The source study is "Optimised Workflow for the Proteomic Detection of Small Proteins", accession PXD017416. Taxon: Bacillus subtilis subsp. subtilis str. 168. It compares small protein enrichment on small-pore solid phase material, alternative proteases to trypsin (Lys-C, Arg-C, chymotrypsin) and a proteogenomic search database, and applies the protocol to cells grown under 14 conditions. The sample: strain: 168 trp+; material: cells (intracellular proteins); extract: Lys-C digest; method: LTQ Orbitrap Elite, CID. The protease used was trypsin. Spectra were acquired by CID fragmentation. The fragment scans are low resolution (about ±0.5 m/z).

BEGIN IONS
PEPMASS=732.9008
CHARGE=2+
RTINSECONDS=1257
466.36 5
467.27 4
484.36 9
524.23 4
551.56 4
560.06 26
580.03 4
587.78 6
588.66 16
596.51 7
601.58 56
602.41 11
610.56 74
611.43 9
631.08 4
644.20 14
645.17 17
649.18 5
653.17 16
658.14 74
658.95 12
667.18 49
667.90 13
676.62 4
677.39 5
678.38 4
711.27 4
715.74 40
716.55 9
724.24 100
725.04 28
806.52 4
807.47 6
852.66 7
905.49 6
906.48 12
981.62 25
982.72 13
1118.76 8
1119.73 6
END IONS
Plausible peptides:
- LGAVQNRLEHTIN, probability 0.95
Formula: C62H105N21O20
Precursor mass error: +1.8 ppm
Explained intensity: 46%
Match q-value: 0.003
Neutral mass: 1463.787 Da
Termini: one end was not made by the enzyme
Stretches of unproven order: G2-L8
Identified fragments: 466.36 y4-H2O; 484.36 y4; 560.06 b10^2; 596.51 y5-NH3; 610.56 b11^2; 667.18 b12^2; 676.62 y12^2; 724.24 precursor-H2O^2; 852.66 b8; 981.62 b9; 982.72 b9 13C; 1118.76 b10; 1119.73 b10 13C